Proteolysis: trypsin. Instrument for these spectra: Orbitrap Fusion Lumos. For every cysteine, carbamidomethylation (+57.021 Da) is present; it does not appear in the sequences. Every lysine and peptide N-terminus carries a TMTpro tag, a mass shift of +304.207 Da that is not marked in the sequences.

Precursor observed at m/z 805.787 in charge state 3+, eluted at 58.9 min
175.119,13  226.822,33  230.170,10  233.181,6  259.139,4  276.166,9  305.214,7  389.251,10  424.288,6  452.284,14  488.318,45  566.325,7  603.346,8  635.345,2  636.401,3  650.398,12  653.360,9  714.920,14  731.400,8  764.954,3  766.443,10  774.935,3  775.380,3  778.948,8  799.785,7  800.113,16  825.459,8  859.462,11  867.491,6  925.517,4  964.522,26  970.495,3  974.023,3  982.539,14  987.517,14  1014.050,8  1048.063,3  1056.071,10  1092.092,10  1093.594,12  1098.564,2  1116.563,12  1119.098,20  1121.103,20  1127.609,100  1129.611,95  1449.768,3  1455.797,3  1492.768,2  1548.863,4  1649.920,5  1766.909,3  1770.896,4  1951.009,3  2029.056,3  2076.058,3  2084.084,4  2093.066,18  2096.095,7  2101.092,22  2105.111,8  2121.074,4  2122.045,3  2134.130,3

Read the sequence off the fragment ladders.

Converting the precursor at m/z 805.787 (3+) to neutral mass gives 2414.339 Da.

y ions read from the C-terminal end; the starting point is water plus a proton (19.018):
y1 175.119: +156.101 = R
y2 276.166: +101.047 = T
y3 389.251: +113.085 = L/I
y4 488.318: +99.067 = V
y5 603.346: +115.028 = D
y6 731.400: +128.054 = Q
y7 859.462: +128.062 = Q
y8 987.517: +128.055 = Q
y9 1116.563: +129.046 = E
y10 1548.863: +432.300 = K(+304.21)
y11 1649.920: +101.057 = T
From the final y ion to the whole peptide (MH+): 765.43 = a gap of unknown composition

The b ladder begins at 1.007 (a proton) and is read from the N-terminus:
b1 452.284: +451.277 = F with the terminal +304.21
b2 566.325: +114.041 = N
b3 653.360: +87.035 = S
b4 766.443: +113.083 = L/I
b5 867.491: +101.048 = T

For the matched peptide, FNSLTKEQQQDVITR, the calculated mass is 2414.341 Da. Caveat: nothing in these steps tells L from I.

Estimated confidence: confident, 99%
Peak identities:
y1+	175.119
y2-NH3+	259.139
y2+	276.166
whole tag	305.214
y3+	389.251
a1+	424.288
b1+	452.284
y4+	488.318
b2+	566.325
y5+	603.346
b3-H2O+	635.345
b6++	650.398
b3+	653.360
b7++	714.920
y6+	731.400
b4+	766.443
y10++	774.935
b8++	778.948
p-H2O+++	799.785
p-NH3+++	800.113
y11++	825.459
y7+	859.462
b5+	867.491
y13++	925.517
b11++	964.522
y8-NH3+	970.495
y14-NH3++	974.023
y14++	982.539
y8+	987.517
b12++	1014.050
y9+	1116.563
y10+	1548.863
y11+	1649.920